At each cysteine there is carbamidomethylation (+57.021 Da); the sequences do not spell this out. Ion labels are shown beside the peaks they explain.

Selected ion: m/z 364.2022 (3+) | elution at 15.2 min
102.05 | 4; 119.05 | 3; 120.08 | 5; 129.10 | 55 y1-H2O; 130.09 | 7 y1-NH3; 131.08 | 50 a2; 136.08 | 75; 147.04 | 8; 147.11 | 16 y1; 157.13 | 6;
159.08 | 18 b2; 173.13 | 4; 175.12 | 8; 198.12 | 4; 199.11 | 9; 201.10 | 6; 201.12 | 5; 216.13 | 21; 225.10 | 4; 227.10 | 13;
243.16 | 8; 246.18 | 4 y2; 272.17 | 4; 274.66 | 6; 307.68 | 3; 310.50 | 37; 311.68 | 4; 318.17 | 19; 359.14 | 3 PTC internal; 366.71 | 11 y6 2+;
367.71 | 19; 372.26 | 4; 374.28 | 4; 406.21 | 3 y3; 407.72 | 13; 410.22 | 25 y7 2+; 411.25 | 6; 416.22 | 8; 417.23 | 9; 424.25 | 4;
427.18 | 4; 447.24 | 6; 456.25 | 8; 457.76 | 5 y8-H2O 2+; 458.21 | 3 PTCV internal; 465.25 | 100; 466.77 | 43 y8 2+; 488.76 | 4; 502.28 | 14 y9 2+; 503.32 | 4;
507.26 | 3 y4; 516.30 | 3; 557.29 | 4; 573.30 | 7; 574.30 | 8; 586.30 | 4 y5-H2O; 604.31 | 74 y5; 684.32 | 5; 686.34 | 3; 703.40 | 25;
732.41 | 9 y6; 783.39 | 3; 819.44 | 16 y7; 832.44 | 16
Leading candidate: SAISKPTCVK, 99%
Mods: only the fixed ones
Calculated monoisotopic mass: 1089.5852 Da
Mass error: -0.4 ppm
Share of listed intensity explained: 41%
Bond coverage: 9 of 9
Order not shown by the fragments: none

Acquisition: Conditions of this sample: run type: standard. Precursors were fragmented using HCD. No biological sample was used; the peptides were synthesised.